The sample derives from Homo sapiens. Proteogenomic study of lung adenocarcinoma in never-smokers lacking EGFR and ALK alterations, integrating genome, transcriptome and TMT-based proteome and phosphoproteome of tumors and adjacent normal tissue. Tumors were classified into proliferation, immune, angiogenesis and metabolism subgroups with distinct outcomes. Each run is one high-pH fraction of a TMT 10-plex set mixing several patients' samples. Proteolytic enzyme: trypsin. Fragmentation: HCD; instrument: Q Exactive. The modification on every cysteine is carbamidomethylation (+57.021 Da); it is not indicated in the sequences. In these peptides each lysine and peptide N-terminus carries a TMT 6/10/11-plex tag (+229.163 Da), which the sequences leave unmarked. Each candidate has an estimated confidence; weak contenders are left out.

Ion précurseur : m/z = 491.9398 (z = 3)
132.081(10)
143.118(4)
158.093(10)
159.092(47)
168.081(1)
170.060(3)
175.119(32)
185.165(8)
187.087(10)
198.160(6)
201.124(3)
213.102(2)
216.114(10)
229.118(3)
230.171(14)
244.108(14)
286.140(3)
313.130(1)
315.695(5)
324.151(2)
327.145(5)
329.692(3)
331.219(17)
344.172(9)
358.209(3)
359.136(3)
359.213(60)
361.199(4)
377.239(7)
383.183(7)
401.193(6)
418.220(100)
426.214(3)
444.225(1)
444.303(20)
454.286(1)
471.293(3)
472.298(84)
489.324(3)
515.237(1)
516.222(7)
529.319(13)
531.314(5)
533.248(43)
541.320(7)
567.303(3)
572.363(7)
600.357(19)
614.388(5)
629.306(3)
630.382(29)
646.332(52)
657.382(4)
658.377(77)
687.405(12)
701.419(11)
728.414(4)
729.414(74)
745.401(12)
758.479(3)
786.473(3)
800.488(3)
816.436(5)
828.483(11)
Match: ELWAVLN(+0.98)GWR, 99%
Modified residues: deamidation on N7
Calculated mass: 1472.7979 Da
Precursor mass error: -0.2 ppm
Explained intensity: 82%
Bonds covered: 9 of 9
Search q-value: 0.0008
Protein match: Sorcin (SRI, P30626)
Taxon: Homo sapiens
Residues whose order the peaks leave open: none
Marked peaks:
175.119	y1
361.199	y2
418.220	y3
533.248	y4
646.332	y5
745.401	y6
816.436	y7
359.213	b1
472.298	b2
658.377	b3
729.414	b4
828.483	b5
158.093	y1-NH3
344.172	y2-NH3
401.193	y3-NH3
515.237	y4-H2O
516.222	y4-NH3
629.306	y5-NH3
454.286	b2-H2O
331.219	a1
444.303	a2
630.382	a3
701.419	a4
800.488	a5
201.124	int LN(+0.98)-CO
216.114	int GW-CO
229.118	int LN(+0.98)
244.108	int GW
286.140	int LN(+0.98)G
359.136	int N(+0.98)GW
159.092	W immonium
230.171	tag ion